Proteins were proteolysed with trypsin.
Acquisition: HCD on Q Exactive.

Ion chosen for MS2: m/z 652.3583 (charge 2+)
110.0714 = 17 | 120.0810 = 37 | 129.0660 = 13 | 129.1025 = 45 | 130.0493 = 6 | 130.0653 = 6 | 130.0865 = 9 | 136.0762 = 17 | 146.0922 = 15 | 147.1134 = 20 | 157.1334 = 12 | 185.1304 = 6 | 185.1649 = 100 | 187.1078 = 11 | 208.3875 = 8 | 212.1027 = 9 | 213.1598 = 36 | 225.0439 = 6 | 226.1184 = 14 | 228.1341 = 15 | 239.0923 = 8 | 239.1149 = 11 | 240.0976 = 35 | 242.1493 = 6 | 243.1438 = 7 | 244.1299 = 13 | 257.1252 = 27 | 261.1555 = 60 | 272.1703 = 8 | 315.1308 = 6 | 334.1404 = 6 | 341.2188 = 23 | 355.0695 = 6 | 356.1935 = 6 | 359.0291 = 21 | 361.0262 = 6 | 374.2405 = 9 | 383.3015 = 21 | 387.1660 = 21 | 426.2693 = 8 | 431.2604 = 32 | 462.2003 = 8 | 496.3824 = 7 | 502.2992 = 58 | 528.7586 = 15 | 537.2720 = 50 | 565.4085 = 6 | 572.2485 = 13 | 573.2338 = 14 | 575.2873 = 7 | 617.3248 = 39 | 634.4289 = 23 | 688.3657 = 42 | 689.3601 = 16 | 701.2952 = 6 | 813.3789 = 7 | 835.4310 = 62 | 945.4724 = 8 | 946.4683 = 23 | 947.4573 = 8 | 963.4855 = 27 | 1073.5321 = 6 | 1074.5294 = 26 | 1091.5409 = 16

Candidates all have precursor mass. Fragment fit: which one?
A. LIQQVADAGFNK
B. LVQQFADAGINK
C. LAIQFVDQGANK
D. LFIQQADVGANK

The answer is LVQQFADAGINK, option B.

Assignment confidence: firm
Labelled peaks:
147.1134 → y1
261.1555 → y2
374.2405 → y3
431.2604 → y4
502.2992 → y5
617.3248 → y6
688.3657 → y7
835.4310 → y8
963.4855 → y9
1091.5409 → y10
213.1598 → b2
341.2188 → b3
129.1025 → y1-H2O
130.0865 → y1-NH3
243.1438 → y2-H2O
244.1299 → y2-NH3
945.4724 → y9-H2O
946.4683 → y9-NH3
1073.5321 → y10-H2O
1074.5294 → y10-NH3
537.2720 → y10-H2O 2+
185.1649 → a2
129.0660 → internal AG
228.1341 → internal VQ
242.1493 → internal AGI
257.1252 → internal QQ
315.1308 → internal ADAG
334.1404 → internal FAD
356.1935 → internal VQQ
462.2003 → internal QFAD
120.0810 → immonium F